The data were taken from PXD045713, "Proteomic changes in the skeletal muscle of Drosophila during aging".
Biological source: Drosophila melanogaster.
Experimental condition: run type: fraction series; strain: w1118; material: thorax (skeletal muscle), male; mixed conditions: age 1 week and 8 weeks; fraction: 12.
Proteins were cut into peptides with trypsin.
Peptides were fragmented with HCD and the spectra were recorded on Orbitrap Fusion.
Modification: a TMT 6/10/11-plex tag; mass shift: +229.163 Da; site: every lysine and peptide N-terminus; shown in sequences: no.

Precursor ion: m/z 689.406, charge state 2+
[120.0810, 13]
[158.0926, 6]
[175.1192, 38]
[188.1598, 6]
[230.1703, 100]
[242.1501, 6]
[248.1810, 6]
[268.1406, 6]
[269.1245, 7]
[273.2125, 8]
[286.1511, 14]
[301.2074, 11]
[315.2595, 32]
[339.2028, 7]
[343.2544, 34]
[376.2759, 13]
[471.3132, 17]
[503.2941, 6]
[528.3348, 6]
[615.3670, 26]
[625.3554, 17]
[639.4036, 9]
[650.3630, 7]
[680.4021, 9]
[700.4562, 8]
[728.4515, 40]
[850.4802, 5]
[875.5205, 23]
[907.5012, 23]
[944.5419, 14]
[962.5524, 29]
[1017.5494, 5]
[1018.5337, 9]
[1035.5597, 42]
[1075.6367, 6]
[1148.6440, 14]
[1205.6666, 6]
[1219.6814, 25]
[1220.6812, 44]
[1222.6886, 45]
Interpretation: IQGSLFSLQR, 0.99
Modified residues: only the fixed ones | Chemical formula: C59[13C]4H105N16[15N]O17 | Bonds covered: 9 of 9 | Source protein: IA-2 protein tyrosine phosphatase, isoform C (IA-2, Q9VPV8) | Location: 248-257 | Organism: Drosophila melanogaster
Fragment annotation:
ion	m/z
imm(F)	120.0810
y1-NH3	158.0926
y1	175.1192
cleaved tag	230.1703
int(LQ)	242.1501
y2-NH3	286.1511
a1	315.2595
b1	343.2544
b2	471.3132
y4	503.2941
b3	528.3348
b4	615.3670
y5	650.3630
precursor-H2O(2+)	680.4021
a5	700.4562
b5	728.4515
y7	850.4802
b6	875.5205
y8	907.5012
b7-H2O	944.5419
b7	962.5524
y9-H2O	1017.5494
y9-NH3	1018.5337
y9	1035.5597
b8	1075.6367